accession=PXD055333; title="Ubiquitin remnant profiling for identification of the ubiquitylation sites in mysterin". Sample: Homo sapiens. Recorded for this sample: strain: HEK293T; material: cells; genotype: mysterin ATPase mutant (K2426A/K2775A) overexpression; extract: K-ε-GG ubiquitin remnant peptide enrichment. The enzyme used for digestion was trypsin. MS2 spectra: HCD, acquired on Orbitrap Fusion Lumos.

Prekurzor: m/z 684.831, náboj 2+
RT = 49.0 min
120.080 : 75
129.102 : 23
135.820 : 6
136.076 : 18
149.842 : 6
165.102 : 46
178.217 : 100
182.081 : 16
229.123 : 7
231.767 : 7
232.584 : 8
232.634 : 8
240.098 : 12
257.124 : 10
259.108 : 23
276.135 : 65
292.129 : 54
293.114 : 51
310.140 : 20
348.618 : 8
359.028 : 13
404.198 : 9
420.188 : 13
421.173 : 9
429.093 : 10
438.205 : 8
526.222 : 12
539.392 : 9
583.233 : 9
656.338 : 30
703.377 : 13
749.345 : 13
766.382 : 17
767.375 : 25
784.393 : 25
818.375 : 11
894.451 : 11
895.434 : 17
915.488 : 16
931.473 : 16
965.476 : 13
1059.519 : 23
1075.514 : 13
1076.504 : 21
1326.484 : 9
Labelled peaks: 182.081 y1, 310.140 y2, 438.205 y3, 965.476 y7, 276.135 b2, 404.198 b3, 818.375 b6, 931.473 b7, 1059.519 b8, 292.129 y2-H2O, 293.114 y2-NH3, 420.188 y3-H2O, 421.173 y3-NH3, 1075.514 y8-H2O, 1076.504 y8-NH3, 259.108 b2-NH3, 257.124 int. QQ, 120.080 imm F, 136.076 imm Y
Leading candidate: FQQGK(+114.04)DLQQY, secure, 99%
Modified residues: a diglycine remnant of ubiquitin on K5; Molecular formula: C60H89N17O20; Theoretical neutral mass: 1367.6470 Da; Bonds covered: 6 of 9; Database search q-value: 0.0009; From protein: E3 ubiquitin-protein ligase RNF213 (RNF213, Q63HN8); Residues: 2828-2837; Organism: Homo sapiens; Termini: one end was not made by the enzyme